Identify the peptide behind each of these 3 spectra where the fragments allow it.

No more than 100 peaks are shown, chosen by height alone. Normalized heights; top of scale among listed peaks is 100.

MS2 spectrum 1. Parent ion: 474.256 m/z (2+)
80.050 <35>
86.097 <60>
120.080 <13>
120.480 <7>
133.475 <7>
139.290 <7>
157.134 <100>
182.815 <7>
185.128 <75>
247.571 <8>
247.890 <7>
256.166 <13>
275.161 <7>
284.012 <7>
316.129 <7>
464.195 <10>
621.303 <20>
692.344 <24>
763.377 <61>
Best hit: ALAAFNANR, fairly confident
Modifications: none
Fragment annotation: immonium L/I = 86.097; immonium F = 120.080; a2 = 157.134; b2 = 185.128; b3 = 256.166; y5 = 621.303; y6 = 692.344; y7 = 763.377

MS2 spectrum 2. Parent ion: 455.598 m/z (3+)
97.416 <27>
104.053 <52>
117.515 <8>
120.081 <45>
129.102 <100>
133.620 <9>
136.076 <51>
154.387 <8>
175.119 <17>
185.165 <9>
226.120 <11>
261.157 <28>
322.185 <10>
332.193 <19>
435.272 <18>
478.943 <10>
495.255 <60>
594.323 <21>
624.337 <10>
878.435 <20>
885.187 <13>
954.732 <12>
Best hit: TKDVLTLVYANK, fairly confident
Modifications: none
Fragment annotation: y1-H2O = 129.102; immonium Y = 136.076; y2 = 261.157; y3 = 332.193; y4 = 495.255; y5 = 594.323

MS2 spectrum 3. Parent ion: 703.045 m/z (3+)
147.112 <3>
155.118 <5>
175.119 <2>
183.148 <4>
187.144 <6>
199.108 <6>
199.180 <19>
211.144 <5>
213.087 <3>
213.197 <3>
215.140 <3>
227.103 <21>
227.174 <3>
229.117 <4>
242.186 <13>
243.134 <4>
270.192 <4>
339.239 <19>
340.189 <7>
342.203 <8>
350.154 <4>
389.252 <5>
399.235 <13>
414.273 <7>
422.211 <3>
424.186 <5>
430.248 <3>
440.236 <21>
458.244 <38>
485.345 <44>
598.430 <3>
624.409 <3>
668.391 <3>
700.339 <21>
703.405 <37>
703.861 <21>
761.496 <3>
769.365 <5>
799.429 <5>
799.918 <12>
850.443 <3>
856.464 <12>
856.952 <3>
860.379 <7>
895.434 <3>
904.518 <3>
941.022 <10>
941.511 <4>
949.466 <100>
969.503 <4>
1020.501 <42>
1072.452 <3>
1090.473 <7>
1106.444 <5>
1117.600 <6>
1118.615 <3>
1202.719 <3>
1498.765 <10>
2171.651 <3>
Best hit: GLPEIVFAERKEYADTLR, tentative
Fragment annotation: y1 = 175.119; y2-H2O = 270.192; y3 = 389.252; y13++ = 799.429; y12 = 1498.765

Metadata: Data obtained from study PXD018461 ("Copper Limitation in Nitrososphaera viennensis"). Sample: Nitrososphaera viennensis EN76. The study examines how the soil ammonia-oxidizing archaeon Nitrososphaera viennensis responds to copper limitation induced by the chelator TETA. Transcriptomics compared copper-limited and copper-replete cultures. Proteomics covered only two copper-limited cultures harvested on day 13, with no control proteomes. Biomass filtered, bead-beating lysis, TRIzol protein extraction, methanol/acetone wash, in-solution Lys-C/trypsin digestion, desalting; 0.5 µg peptides on EASY-Spray C18, label-free DDA HCD on Q Exactive Plus. The peptides come from proteins digested with trypsin. Instrument for these spectra: Q Exactive Plus. Fragment peaks have been charge-reduced to 1+ wherever their charge could be determined.